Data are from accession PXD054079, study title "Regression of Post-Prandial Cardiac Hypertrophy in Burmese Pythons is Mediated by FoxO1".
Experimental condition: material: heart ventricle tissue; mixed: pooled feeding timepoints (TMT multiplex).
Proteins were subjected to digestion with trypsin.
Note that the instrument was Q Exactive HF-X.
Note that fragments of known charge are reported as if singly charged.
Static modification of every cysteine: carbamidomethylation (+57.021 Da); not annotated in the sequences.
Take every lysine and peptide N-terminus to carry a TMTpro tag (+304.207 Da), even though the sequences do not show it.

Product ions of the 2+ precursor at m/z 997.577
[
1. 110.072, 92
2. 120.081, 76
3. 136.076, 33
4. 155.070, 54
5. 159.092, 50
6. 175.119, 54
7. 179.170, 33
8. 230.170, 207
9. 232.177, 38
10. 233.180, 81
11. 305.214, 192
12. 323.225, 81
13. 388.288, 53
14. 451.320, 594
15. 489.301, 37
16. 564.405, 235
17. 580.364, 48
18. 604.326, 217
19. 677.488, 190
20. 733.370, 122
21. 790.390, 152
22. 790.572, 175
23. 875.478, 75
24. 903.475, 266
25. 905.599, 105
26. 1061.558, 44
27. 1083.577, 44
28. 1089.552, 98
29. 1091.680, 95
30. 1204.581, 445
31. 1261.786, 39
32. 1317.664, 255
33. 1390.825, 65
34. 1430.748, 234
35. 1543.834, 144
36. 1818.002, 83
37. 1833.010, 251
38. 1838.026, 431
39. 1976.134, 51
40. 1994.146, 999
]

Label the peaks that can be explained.
159.092 -> immonium W, 305.214 -> intact tag, 451.320 -> y1, 489.301 -> b2, 564.405 -> y2, 604.326 -> b3, 677.488 -> y3, 733.370 -> b4, 790.390 -> b5, 790.572 -> y4, 875.478 -> a6, 903.475 -> b6, 905.599 -> y5, 1061.558 -> a7, 1089.552 -> b7, 1091.680 -> y6, 1204.581 -> b8, 1261.786 -> y8, 1317.664 -> b9, 1390.825 -> y9, 1430.748 -> b10, 1543.834 -> b11, 1994.146 -> parent

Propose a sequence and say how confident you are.
- PSDEGLWDILIK	0.99

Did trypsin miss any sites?
No.

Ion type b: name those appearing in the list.
b2, b3, b4, b5, b6, b7, b8, b9, b10 and b11.

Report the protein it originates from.
Protein sidekick-2 isoform X1 (SDK2, A0A9F5MUD4), residues 1789 to 1800.